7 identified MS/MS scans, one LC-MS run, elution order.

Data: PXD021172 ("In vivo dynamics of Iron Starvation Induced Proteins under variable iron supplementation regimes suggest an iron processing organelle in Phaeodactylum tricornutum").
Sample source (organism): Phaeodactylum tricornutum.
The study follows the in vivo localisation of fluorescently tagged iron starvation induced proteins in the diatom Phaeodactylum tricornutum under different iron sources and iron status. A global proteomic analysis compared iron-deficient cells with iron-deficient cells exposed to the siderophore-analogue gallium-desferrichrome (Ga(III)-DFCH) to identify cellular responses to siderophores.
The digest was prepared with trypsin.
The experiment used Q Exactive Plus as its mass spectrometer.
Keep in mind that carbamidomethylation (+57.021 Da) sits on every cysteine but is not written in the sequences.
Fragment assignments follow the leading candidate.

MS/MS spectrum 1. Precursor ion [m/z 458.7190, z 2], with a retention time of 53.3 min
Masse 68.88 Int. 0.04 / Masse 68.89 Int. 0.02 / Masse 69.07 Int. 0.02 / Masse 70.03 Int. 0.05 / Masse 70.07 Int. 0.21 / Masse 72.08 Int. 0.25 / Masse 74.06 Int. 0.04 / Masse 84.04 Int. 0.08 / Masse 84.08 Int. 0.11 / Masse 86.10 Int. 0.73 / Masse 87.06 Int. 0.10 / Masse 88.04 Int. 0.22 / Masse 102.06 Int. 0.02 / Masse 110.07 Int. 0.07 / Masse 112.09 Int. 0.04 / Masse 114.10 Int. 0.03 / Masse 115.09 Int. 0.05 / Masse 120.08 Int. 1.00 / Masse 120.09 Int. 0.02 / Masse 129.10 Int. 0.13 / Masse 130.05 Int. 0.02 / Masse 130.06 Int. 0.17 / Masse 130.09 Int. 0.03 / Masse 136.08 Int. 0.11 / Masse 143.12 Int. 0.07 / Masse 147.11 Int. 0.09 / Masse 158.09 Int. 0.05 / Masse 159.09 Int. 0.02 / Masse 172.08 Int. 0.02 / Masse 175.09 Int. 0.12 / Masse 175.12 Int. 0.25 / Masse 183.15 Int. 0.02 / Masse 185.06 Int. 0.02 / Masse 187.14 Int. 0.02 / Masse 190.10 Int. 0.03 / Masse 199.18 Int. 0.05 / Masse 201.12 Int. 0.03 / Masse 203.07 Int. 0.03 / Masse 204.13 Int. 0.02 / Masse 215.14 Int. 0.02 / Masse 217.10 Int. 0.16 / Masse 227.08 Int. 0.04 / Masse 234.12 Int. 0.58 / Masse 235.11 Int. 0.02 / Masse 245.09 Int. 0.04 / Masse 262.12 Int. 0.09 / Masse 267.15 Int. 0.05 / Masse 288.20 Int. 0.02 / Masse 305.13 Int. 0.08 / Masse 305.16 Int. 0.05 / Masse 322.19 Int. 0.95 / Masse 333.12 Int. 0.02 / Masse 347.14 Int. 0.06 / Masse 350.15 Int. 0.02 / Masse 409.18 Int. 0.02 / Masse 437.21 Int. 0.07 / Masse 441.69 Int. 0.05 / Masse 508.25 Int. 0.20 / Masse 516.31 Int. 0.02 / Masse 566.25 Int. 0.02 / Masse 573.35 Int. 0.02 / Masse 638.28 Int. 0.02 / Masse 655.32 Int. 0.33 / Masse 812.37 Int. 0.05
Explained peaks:
| m/z | ion |
|---|---|
| 175.12 | y1 +R |
| 322.19 | y2 +F |
| 437.21 | y3 +D |
| 508.25 | y4 +A |
| 655.32 | y5 +F |
| 262.12 | b2 +NF |
| 409.18 | b3 +F |
| 158.09 | y1-NH3 |
| 305.16 | y2-NH3 |
| 245.09 | b2-NH3 |
| 87.06 | a1 |
| 234.12 | a2 |
| 88.04 | immonium D |
| 112.09 | immonium R-NH3 |
| 120.08 | immonium F |
First choice: NFFADFR (0.99)
Monoisotopic mass: 915.4239 Da
Intensity explained: 54%

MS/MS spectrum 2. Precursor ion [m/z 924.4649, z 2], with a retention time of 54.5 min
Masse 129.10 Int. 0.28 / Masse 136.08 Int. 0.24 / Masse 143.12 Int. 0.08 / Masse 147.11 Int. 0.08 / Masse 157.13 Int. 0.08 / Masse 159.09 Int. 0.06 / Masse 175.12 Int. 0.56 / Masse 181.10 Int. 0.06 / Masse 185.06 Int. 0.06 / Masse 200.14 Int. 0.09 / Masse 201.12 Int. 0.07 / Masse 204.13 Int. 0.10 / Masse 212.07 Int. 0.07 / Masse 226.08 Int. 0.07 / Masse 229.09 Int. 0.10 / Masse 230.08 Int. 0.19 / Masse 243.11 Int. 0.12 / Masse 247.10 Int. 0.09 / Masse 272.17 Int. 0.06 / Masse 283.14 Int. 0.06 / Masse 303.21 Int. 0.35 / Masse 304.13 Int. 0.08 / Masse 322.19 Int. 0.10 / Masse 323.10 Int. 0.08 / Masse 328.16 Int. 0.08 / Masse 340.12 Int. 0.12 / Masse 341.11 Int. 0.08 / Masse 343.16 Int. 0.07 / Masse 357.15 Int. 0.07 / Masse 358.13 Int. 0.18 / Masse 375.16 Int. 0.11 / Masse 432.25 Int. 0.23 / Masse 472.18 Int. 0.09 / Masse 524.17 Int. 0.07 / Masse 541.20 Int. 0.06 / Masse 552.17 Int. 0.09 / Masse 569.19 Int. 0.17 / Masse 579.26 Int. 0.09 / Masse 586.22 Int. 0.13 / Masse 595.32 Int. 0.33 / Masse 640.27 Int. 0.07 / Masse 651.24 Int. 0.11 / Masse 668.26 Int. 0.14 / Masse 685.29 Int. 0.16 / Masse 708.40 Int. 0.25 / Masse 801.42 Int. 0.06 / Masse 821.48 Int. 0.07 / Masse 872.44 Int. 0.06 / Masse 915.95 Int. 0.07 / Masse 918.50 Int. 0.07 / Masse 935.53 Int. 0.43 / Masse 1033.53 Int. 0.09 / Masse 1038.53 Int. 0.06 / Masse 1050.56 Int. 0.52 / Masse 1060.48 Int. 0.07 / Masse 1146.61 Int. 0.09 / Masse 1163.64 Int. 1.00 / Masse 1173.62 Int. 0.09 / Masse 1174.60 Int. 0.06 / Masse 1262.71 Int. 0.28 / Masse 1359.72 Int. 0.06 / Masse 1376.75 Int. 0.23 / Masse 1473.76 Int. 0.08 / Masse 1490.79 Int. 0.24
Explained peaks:
| m/z | ion |
|---|---|
| 175.12 | y1 +R |
| 303.21 | y2 +K |
| 432.25 | y3 +E |
| 595.32 | y4 +Y |
| 708.40 | y5 +L |
| 821.48 | y6 +L |
| 935.53 | y7 +N |
| 1050.56 | y8 +D |
| 1163.64 | y9 +L |
| 1262.71 | y10 +V |
| 1376.75 | y11 +N |
| 1490.79 | y12 +N |
| 230.08 | b2 +DN |
| 358.13 | b3 +Q |
| 472.18 | b4 +N |
| 586.22 | b5 +N |
| 685.29 | b6 +V |
| 918.50 | y7-NH3 |
| 1033.53 | y8-NH3 |
| 1146.61 | y9-NH3 |
| 1359.72 | y11-NH3 |
| 1473.76 | y12-NH3 |
| 801.42 | y13-NH3++ |
| 212.07 | b2-H2O |
| 340.12 | b3-H2O |
| 341.11 | b3-NH3 |
| 569.19 | b5-NH3 |
| 668.26 | b6-NH3 |
| 915.95 | parent-NH3++ |
| 229.09 | int NN |
| 243.11 | int NQ |
| 328.16 | int NNV |
| 343.16 | int LDN |
| 357.15 | int NQN |
| 136.08 | immonium Y |
First choice: DNQNNVLDNLLYEKR (0.99)
Monoisotopic mass: 1846.9173 Da
Intensity explained: 74%

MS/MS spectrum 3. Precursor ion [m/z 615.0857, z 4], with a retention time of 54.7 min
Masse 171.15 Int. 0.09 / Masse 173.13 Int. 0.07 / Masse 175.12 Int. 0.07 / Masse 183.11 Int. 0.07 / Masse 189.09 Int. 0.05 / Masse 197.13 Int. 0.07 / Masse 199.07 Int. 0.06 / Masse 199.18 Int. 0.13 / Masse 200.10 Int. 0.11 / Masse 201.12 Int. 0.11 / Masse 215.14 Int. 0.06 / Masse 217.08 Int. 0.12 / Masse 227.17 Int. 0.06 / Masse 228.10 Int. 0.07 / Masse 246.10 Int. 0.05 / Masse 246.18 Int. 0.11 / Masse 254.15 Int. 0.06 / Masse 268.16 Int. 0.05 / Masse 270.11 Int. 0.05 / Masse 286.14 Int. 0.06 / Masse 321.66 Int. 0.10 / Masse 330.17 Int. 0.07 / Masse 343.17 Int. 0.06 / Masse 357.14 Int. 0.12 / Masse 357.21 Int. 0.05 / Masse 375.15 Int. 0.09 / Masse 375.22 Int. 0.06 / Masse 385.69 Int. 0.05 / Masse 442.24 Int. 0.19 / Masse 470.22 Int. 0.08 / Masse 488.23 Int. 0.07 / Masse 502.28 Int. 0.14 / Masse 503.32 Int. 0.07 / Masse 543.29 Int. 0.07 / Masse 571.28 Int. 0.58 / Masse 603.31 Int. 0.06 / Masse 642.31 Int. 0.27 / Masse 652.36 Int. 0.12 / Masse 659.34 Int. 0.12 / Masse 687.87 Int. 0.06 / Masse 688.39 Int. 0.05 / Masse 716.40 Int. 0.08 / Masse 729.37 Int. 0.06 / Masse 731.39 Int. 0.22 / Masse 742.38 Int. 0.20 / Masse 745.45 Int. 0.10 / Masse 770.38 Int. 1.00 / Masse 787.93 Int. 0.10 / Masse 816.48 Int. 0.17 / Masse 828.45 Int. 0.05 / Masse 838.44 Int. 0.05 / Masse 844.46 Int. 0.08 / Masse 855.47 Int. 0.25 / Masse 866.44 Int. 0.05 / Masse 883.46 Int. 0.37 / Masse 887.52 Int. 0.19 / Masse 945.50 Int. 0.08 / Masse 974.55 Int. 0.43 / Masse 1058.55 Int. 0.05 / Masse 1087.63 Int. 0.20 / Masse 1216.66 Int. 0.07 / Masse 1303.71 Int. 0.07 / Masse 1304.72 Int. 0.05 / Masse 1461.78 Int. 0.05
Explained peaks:
| m/z | ion |
|---|---|
| 246.18 | y2 +VK |
| 375.22 | y3 +E |
| 503.32 | y4 +K |
| 745.45 | y6 +EL |
| 816.48 | y7 +A |
| 887.52 | y8 +A |
| 974.55 | y9 +S |
| 1087.63 | y10 +L |
| 1303.71 | y12 +SE |
| 652.36 | y12++ |
| 687.87 | y13++ +A |
| 1461.78 | y14 +S |
| 731.39 | y14++ |
| 787.93 | y15++ +I |
| 343.17 | b3 +RGE |
| 442.24 | b4 +V |
| 571.28 | b5 +E |
| 286.14 | b5++ |
| 642.31 | b6 +A |
| 321.66 | b6++ |
| 770.38 | b7 +Q |
| 385.69 | b7++ |
| 883.46 | b8 +I |
| 742.38 | b14++ |
| 357.21 | y3-H2O |
| 866.44 | b8-NH3 |
| 543.29 | a5 |
| 855.47 | a8 |
| 173.13 | int IS-CO |
| 183.11 | int IS-H2O |
| 189.09 | int SE-CO |
| 199.07 | int SE-H2O |
| 199.18 | int II-CO |
| 200.10 | int AQ |
| 201.12 | int IS |
| 217.08 | int SE |
| 227.17 | int II |
| 375.15 | int SASE |
First choice: RGEVEAQIISASELSAAELKEVK (0.99)
Monoisotopic mass: 2456.3122 Da
Intensity explained: 77%

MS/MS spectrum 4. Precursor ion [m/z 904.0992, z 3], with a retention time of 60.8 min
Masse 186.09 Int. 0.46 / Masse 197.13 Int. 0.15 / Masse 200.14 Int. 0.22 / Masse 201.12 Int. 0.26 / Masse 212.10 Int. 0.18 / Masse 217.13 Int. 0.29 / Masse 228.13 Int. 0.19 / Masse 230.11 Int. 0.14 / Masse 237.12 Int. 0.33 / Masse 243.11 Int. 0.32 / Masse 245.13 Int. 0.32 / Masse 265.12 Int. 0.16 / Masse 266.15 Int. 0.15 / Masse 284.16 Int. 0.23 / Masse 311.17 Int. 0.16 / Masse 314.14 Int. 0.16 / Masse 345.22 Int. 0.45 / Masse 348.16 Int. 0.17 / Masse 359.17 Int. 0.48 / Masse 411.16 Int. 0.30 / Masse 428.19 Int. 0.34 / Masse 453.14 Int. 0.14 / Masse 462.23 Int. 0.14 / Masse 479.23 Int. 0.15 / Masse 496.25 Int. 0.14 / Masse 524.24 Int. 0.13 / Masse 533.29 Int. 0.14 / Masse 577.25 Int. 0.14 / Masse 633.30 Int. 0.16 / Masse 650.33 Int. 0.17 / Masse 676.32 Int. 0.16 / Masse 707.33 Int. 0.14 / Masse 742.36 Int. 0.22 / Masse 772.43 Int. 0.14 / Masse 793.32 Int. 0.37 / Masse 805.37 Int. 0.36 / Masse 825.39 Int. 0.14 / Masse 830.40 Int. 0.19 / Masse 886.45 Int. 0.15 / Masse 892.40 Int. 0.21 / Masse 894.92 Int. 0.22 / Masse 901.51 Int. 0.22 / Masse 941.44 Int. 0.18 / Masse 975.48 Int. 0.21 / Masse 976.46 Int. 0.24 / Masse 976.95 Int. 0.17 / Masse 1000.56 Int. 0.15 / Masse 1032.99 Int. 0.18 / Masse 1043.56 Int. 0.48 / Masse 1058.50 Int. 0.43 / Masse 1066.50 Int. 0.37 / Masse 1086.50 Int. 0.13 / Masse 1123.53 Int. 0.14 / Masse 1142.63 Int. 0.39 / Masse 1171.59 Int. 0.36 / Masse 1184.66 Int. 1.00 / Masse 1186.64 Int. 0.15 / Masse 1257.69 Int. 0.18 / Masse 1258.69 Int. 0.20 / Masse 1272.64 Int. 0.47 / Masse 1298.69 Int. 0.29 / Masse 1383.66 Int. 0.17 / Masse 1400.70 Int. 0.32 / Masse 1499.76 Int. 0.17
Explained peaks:
| m/z | ion |
|---|---|
| 462.23 | y4 |
| 577.25 | y5 +D |
| 793.32 | y7 +SE |
| 892.40 | y8 +V |
| 1066.50 | y18++ |
| 1123.53 | y19++ +N |
| 201.12 | b2 +VT |
| 676.32 | b6 |
| 284.16 | b3-H2O |
| 1058.50 | b18-H2O++ |
First choice: VTTYNPWSIGREDLWVSEDNNSK (0.90)
Monoisotopic mass: 2709.2671 Da
Intensity explained: 16%

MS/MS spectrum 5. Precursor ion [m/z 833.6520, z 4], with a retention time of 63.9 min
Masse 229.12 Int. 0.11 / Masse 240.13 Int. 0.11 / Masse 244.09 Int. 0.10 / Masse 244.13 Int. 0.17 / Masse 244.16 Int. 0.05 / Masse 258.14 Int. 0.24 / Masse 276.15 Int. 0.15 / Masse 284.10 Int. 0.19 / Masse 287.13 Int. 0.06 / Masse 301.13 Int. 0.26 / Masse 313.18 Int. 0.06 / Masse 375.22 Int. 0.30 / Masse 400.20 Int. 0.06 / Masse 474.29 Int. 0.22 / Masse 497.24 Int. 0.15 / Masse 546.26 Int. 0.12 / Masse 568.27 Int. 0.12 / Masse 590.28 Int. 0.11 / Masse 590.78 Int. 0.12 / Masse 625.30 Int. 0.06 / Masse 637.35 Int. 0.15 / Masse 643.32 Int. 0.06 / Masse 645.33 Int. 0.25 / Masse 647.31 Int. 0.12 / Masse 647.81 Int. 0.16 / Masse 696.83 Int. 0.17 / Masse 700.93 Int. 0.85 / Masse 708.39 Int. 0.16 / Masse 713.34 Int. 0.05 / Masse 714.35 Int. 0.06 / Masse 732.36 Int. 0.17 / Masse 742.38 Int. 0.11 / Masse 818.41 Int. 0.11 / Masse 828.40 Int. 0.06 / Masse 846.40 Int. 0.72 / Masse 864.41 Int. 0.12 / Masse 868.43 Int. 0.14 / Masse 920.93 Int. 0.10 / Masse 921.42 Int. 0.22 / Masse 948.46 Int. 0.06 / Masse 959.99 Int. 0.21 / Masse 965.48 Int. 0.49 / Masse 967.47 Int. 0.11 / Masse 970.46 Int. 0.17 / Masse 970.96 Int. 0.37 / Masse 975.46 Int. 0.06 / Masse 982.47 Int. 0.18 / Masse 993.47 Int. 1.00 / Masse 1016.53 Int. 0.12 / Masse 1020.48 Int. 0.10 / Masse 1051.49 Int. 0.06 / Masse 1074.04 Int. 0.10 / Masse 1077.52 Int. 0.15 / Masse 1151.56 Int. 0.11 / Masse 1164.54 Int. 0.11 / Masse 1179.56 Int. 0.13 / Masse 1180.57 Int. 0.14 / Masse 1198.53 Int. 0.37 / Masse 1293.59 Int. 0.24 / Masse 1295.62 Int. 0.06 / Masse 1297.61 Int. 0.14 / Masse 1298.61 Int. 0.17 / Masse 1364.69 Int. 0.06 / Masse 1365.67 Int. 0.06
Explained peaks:
| m/z | ion |
|---|---|
| 276.15 | y2 +EK |
| 375.22 | y3 +V |
| 474.29 | y4 +V |
| 637.35 | y5 +Y |
| 708.39 | y6 +A |
| 868.43 | y7 +C |
| 982.47 | y8 +N |
| 1198.53 | y10 +SE |
| 1297.61 | y11 +V |
| 920.93 | y15++ |
| 970.46 | y16++ +V |
| 546.26 | b4 |
| 645.33 | b5 +V |
| 732.36 | b6 +S |
| 846.40 | b7 +N |
| 993.47 | b8 +F |
| 497.24 | b8++ |
| 1179.56 | b9 +W |
| 590.28 | b9++ |
| 1293.59 | b10 +N |
| 647.31 | b10++ |
| 696.83 | b11++ +V |
| 258.14 | y2-H2O |
| 714.35 | b6-H2O |
| 828.40 | b7-H2O |
| 975.46 | b8-H2O |
| 818.41 | a7 |
| 965.48 | a8 |
| 1151.56 | a9 |
| 229.12 | int VE |
| 244.09 | int EN |
| 244.13 | int DK |
| 301.13 | int WN |
| 313.18 | int NVV |
| 400.20 | int WNV |
| 590.78 | b9++ M+1 |
| 647.81 | b10++ M+1 |
| 970.96 | y16++ M+1 |
| 1180.57 | b9 M+1 |
| 1298.61 | y11 M+1 |
First choice: RPEYVSNFWNVVNWDKVSENCAYVVEK (0.99)
Monoisotopic mass: 3330.5768 Da
Intensity explained: 72%

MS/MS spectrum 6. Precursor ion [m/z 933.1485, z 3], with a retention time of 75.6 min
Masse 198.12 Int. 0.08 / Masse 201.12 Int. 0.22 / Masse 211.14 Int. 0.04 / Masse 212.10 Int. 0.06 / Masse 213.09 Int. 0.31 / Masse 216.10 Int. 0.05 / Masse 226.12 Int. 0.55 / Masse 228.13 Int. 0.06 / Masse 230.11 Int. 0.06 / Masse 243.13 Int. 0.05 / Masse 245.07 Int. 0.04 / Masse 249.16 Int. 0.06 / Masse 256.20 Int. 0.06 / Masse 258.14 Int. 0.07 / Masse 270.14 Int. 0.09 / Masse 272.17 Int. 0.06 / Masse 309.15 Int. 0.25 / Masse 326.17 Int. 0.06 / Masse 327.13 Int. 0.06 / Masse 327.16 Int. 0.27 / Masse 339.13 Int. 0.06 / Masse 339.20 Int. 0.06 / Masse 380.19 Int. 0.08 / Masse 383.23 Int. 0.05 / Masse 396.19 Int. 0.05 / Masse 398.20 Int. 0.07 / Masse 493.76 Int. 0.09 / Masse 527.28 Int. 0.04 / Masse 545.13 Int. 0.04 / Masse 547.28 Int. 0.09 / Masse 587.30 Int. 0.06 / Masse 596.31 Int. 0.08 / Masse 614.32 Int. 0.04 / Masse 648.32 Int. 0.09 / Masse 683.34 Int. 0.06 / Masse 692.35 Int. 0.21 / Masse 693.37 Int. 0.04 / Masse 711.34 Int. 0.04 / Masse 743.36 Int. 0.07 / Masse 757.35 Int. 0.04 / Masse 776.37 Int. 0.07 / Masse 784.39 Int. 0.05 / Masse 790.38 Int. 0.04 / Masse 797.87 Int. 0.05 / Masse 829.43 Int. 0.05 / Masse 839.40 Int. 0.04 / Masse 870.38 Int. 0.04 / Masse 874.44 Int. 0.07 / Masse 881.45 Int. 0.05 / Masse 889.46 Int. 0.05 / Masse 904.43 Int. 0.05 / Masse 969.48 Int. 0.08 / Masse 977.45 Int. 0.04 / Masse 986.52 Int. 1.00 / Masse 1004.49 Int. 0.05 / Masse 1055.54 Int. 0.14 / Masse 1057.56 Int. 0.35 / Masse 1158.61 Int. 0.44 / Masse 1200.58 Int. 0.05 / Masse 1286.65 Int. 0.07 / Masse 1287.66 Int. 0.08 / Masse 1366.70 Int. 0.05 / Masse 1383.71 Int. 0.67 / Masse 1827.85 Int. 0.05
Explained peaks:
| m/z | ion |
|---|---|
| 547.28 | y3 +WWR |
| 648.32 | y4 +T |
| 776.37 | y5 +Q |
| 889.46 | y6 +L |
| 986.52 | y7 +P |
| 493.76 | y7++ |
| 1057.56 | y8 +A |
| 1158.61 | y9 +T |
| 1286.65 | y10 +Q |
| 1383.71 | y11 +P |
| 692.35 | y11++ |
| 201.12 | b2 +SL |
| 874.44 | b9 |
| 969.48 | y7-NH3 |
| 1366.70 | y11-NH3 |
| 683.34 | y11-H2O++ |
| 270.14 | b3-H2O |
| 383.23 | b4-H2O |
| 527.28 | b6-H2O |
| 614.32 | b7-H2O |
| 198.12 | int PQ-CO |
| 211.14 | int IP |
| 212.10 | int NP |
| 213.09 | int PD |
| 216.10 | int TN |
| 226.12 | int PQ |
| 230.11 | int QT |
| 243.13 | int IE |
| 258.14 | int LSG |
| 309.15 | int PQT-H2O |
| 326.17 | int PDI |
| 327.13 | int NPD |
| 327.16 | int PQT |
| 339.20 | int IPQ |
| 398.20 | int PQTA |
| 1287.66 | y10 M+1 |
First choice: SLSLSGSIETNPDIPQTAPLQTWWR (0.90)
Monoisotopic mass: 2796.4083 Da
Intensity explained: 80%

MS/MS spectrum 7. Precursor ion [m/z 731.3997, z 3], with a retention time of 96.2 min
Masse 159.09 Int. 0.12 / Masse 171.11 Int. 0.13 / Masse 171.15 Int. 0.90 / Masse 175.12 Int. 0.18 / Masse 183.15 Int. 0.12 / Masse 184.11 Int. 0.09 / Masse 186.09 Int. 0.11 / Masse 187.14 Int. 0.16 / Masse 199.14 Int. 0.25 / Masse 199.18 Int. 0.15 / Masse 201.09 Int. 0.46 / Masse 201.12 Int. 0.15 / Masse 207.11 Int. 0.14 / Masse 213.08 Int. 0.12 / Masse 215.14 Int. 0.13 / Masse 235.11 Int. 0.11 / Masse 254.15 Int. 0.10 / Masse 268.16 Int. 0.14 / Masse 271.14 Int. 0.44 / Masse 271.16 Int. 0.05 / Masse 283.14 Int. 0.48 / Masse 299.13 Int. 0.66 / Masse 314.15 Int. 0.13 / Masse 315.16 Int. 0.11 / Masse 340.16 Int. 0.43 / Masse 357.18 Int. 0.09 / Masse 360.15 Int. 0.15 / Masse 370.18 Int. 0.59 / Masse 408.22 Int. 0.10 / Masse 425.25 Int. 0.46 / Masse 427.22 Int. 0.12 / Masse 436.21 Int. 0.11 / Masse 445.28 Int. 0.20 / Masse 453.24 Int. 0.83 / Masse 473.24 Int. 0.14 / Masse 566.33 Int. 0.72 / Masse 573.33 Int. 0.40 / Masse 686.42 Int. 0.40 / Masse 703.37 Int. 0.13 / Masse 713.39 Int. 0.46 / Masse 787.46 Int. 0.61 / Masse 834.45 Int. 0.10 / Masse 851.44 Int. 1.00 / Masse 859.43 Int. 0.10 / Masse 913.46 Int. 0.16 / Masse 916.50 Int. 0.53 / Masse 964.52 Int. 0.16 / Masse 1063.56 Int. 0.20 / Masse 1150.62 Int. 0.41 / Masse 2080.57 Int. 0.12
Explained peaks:
| m/z | ion |
|---|---|
| 445.28 | y4 |
| 573.33 | y5 +Q |
| 686.42 | y6 +I |
| 787.46 | y7 +T |
| 916.50 | y8 +E |
| 1063.56 | y9 +F |
| 1150.62 | y10 +S |
| 199.14 | b2 +VV |
| 171.15 | a2 |
| 254.15 | int VPG |
| 283.14 | int PGQ |
| 314.15 | int QNA |
| 340.16 | int PGQG |
| 453.24 | int PGQGI |
| 566.33 | int PGQGII |
First choice: VVPGQGIIFMSFETIQNALK (0.90)
Monoisotopic mass: 2191.1711 Da
Intensity explained: 47%